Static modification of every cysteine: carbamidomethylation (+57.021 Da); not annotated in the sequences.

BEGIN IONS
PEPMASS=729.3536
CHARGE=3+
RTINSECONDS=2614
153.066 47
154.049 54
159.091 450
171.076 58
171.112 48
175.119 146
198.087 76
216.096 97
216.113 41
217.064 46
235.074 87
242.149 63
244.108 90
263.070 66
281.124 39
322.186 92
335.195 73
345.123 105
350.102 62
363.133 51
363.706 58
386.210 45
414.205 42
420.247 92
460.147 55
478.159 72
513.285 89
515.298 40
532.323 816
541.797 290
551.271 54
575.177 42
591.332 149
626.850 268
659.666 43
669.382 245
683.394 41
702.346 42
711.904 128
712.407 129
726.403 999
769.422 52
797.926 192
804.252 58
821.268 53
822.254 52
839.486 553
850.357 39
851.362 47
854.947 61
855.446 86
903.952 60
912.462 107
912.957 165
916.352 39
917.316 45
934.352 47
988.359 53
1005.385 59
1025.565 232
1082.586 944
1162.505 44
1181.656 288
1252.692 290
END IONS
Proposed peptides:
* AGSM(ox)DNGDGIAVGWLGHPIFR, near certain
PTMs: oxidation on M4
Monoisotopic mass: 2185.0375 Da
Protein match: Photosystem II CP47 reaction center protein (psbB, Q3C1K3)
Protein positions: 327-347
Precursor neutral mass: 2185.039 Da
Residues the ladder does not order: A1-S3, P18-I19
Peak identities: 159.091 Imm-W, 171.112 internal-GI, 175.119 y1, 198.087 b3-H2O, 216.096 b3, 216.113 internal-GW-CO, 217.064 internal-SM(ox)-H2O, 235.074 internal-SM(ox), 242.149 internal-GIA, 244.108 internal-GW, 263.070 internal-M(ox)D, 322.186 y2, 335.195 y5 2+, 345.123 b4-H2O, 350.102 internal-SM(ox)D, 363.133 b4, 363.706 y6 2+, 420.247 y7 2+, 460.147 b5-H2O, 478.159 b5, 513.285 y8 2+, 515.298 y4-NH3, 532.323 y4, 541.797 y9 2+, 575.177 b6-NH3, 591.332 y10 2+, 626.850 y11 2+, 669.382 y5, 683.394 y12 2+, 711.904 y13 2+, 712.407 y13 2+ M+1, 726.403 y6, 769.422 y14 2+, 797.926 y15 2+, 804.252 b9-NH3, 821.268 b9, 839.486 y7, 854.947 y16 2+, 855.446 y16 2+ M+1, 903.952 y17-NH3 2+, 912.462 y17 2+, 912.957 y17 2+ M+1, 916.352 b10-H2O, 934.352 b10, 988.359 b11-NH3, 1005.385 b11, 1025.565 y8, 1082.586 y9, 1181.656 y10, 1252.692 y11

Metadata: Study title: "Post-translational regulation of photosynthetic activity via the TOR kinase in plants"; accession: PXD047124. The sample is from Nicotiana benthamiana. Sample conditions: material: leaf; treatment: biotin labelling; time: 30 min; extract: streptavidin enrichment of biotinylated proteins. The peptides come from proteins digested with trypsin. Fragment spectra were generated by HCD and measured on Q Exactive.